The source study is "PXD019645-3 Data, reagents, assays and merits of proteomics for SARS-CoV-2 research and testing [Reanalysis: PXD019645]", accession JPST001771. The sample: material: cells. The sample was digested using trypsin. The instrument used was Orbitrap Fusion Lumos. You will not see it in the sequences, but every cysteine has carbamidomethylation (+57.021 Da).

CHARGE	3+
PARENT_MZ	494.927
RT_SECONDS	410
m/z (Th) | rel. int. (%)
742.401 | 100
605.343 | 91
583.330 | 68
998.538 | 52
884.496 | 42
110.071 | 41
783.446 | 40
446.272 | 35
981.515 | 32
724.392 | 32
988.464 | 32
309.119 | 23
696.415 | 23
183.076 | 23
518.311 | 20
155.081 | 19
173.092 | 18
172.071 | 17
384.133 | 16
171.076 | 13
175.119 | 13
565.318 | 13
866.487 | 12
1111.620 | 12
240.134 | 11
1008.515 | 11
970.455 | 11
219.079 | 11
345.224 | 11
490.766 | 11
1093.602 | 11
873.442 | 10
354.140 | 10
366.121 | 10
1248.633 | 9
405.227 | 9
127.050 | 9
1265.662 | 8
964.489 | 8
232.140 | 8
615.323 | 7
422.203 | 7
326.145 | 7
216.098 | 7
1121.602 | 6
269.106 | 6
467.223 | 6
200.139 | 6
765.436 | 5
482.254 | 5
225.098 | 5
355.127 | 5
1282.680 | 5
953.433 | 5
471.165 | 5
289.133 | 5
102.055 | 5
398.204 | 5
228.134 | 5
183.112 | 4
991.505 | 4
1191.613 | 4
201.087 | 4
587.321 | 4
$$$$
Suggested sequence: EAGNINTSLHTLGR, high
Mods: none
Calculated mass: 1481.7587 Da
Bond coverage: 11 of 13
Measured neutral mass: 1481.759 Da
Ion assignments: 102.06 is a1, 110.07 is imm. H, 172.07 is internal GN, 173.09 is a2, 175.12 is y1, 183.08 is b2-H2O, 200.14 is internal NI-CO, 201.09 is b2, 216.10 is internal NT, 228.13 is internal NI, 232.14 is y2, 345.22 is y3, 354.14 is b4-H2O, 355.13 is b4-NH3, 446.27 is y4, 467.22 is b5-H2O, 490.77 is y9-H2O++, 565.32 is y5-H2O, 583.33 is y5, 696.42 is y6, 765.44 is y7-H2O, 783.45 is y7, 866.49 is y8-H2O, 884.50 is y8, 981.52 is y9-NH3, 998.54 is y9, 1093.60 is y10-H2O, 1111.62 is y10, 1265.66 is y12-NH3, 1282.68 is y12